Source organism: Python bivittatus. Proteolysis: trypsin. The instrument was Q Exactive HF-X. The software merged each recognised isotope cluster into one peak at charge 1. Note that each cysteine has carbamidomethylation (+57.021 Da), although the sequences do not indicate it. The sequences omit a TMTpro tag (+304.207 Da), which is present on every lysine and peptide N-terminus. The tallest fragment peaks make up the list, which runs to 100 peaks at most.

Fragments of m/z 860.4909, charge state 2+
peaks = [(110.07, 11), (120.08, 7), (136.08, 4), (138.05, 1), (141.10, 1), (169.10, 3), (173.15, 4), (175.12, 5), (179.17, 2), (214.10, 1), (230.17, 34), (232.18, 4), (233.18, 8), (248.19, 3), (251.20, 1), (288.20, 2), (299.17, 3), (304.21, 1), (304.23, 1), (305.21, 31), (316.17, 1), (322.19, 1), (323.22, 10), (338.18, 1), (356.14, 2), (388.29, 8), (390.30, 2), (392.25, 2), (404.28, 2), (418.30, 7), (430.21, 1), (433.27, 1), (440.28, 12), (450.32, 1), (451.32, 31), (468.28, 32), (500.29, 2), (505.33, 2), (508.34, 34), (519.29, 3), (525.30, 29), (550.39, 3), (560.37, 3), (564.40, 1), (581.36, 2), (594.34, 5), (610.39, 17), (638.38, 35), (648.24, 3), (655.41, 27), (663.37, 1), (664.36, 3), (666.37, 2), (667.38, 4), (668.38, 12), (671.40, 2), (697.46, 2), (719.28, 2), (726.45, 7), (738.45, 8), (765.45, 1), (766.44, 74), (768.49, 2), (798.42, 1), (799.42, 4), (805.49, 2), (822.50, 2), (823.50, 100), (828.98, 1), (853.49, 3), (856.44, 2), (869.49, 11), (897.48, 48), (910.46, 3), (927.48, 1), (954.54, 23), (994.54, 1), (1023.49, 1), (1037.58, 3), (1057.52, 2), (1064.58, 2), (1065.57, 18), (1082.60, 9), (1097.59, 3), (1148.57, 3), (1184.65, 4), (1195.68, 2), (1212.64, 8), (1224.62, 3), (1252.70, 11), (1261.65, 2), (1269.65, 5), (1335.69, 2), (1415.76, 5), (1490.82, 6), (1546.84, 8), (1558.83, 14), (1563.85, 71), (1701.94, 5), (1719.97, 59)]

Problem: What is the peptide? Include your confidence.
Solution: YGIQMPAFGK (near certain)

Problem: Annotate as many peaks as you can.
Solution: [(451.32, "y1"), (508.34, "y2"), (655.41, "y3"), (726.45, "y4"), (823.50, "y5"), (954.54, "y6"), (1082.60, "y7"), (1195.68, "y8"), (1252.70, "y9"), (468.28, "b1"), (525.30, "b2"), (638.38, "b3"), (766.44, "b4"), (897.48, "b5"), (994.54, "b6"), (1065.57, "b7"), (1212.64, "b8"), (1269.65, "b9"), (440.28, "a1"), (610.39, "a3"), (738.45, "a4"), (869.49, "a5"), (1037.58, "a7"), (1184.65, "a8"), (1719.97, "p"), (141.10, "internal PA-CO"), (169.10, "internal PA"), (299.17, "internal GIQ"), (316.17, "internal PAF"), (430.21, "internal GIQM"), (120.08, "immonium F"), (136.08, "immonium Y"), (305.21, "tag ion")]

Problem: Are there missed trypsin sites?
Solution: No, none.